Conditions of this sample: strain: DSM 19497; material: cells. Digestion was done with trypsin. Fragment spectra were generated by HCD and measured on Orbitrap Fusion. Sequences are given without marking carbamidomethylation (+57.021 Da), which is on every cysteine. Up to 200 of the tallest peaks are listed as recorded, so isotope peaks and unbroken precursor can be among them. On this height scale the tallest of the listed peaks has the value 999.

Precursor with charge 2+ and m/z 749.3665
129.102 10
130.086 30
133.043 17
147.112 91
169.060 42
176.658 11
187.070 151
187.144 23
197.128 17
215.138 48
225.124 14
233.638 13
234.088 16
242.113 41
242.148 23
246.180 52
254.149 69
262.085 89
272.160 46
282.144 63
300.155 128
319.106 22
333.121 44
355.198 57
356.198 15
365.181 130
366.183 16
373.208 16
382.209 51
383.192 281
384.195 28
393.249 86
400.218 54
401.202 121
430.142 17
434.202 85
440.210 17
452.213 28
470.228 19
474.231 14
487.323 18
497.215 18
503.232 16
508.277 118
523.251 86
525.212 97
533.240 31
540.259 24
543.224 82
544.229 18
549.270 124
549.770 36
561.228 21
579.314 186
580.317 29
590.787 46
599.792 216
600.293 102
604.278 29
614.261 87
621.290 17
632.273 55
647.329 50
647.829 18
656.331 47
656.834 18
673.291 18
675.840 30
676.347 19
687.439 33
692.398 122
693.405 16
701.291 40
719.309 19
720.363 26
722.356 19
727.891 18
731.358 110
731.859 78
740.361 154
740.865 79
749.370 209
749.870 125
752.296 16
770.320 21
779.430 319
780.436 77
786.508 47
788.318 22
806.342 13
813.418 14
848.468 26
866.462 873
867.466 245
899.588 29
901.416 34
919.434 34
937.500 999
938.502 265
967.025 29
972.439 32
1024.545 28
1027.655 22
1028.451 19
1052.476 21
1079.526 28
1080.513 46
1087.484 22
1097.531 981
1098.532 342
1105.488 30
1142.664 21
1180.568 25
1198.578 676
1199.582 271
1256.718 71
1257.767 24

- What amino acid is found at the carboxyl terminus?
  Lysine, symbol K.

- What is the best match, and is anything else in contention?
  EGLTCASSLADFVK - 0.99

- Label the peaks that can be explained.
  [(129.102, "y1-H2O"), (130.086, "y1-NH3"), (133.043, "imm(C(cam))"), (147.112, "y1"), (169.060, "b2-H2O"), (187.070, "b2"), (187.144, "LT-CO internal"), (197.128, "LT-H2O internal"), (215.138, "LT internal"), (246.180, "y2"), (262.085, "TC internal"), (272.160, "a3"), (282.144, "b3-H2O"), (300.155, "b3"), (319.106, "CAS internal"), (333.121, "TCA internal"), (373.208, "a4"), (383.192, "b4-H2O"), (384.195, "b4-H2O M+1"), (393.249, "y3"), (401.202, "b4"), (508.277, "y4"), (533.240, "a5"), (540.259, "y10-H2O²⁺"), (543.224, "b5-H2O"), (544.229, "b5-H2O M+1"), (549.270, "y10²⁺"), (549.770, "y10²⁺ M+1"), (561.228, "b5"), (579.314, "y5"), (580.317, "y5 M+1"), (590.787, "y11-H2O²⁺"), (599.792, "y11²⁺"), (600.293, "y11²⁺ M+1"), (604.278, "a6"), (614.261, "b6-H2O"), (632.273, "b6"), (647.329, "y12-H2O²⁺"), (647.829, "y12-H2O²⁺ M+1"), (656.331, "y12²⁺"), (656.834, "y12²⁺ M+1"), (675.840, "y13-H2O²⁺"), (676.347, "y13-H2O²⁺ M+1"), (692.398, "y6"), (693.405, "y6 M+1"), (701.291, "b7-H2O"), (719.309, "b7"), (740.361, "prec-H2O²⁺"), (740.865, "prec-H2O²⁺ M+1"), (749.370, "prec²⁺"), (749.870, "prec²⁺ M+1"), (779.430, "y7"), (780.436, "y7 M+1"), (788.318, "b8-H2O"), (806.342, "b8"), (866.462, "y8"), (867.466, "y8 M+1"), (901.416, "b9-H2O"), (919.434, "b9"), (937.500, "y9"), (938.502, "y9 M+1"), (972.439, "b10-H2O"), (1079.526, "y10-H2O"), (1080.513, "y10-NH3"), (1087.484, "b11-H2O"), (1097.531, "y10"), (1098.532, "y10 M+1"), (1105.488, "b11"), (1180.568, "y11-H2O"), (1198.578, "y11"), (1199.582, "y11 M+1")]
Likely also present: LQNDQIVTVGVLAK/2 at m/z 749.44, with b2 242.148, y5 487.323, y7 687.439, y8 786.508, y9 899.588, y10 1027.655, y12 1256.718